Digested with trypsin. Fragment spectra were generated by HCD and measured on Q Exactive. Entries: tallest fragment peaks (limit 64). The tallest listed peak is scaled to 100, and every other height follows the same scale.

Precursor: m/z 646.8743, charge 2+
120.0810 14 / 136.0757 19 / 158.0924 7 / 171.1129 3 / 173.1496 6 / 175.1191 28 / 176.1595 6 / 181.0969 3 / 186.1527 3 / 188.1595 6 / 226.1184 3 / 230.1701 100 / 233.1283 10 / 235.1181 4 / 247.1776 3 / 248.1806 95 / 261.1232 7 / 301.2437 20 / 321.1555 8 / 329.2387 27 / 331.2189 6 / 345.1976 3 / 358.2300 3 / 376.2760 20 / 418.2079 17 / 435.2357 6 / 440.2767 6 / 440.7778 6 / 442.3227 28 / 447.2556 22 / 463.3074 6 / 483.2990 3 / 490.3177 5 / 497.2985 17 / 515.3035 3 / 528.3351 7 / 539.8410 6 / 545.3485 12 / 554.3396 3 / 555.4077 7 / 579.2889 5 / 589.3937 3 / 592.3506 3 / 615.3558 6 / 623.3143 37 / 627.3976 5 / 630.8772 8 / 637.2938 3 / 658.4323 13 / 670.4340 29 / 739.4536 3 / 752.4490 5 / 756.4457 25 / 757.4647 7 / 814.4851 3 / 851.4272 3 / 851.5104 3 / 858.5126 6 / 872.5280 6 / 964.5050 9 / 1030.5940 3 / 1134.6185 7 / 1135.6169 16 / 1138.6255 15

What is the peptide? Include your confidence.
- (+229.16)-VLIDSTPYR (confidence 0.99)

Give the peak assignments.
Imm-Y: 136.0757
y(1)-NH3: 158.0924
y(1): 175.1191
tag ion: 230.1701
a(1): 301.2437
y(2)-NH3: 321.1555
b(1): 329.2387
y(3)-NH3: 418.2079
y(3): 435.2357
b(2): 442.3227
b(3): 555.4077
y(5): 623.3143
b(4): 670.4340
b(5)-H2O: 739.4536
b(5): 757.4647
y(7): 851.4272
b(6): 858.5126
y(8): 964.5050

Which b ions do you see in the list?
b1, b2, b3, b4, b5 and b6.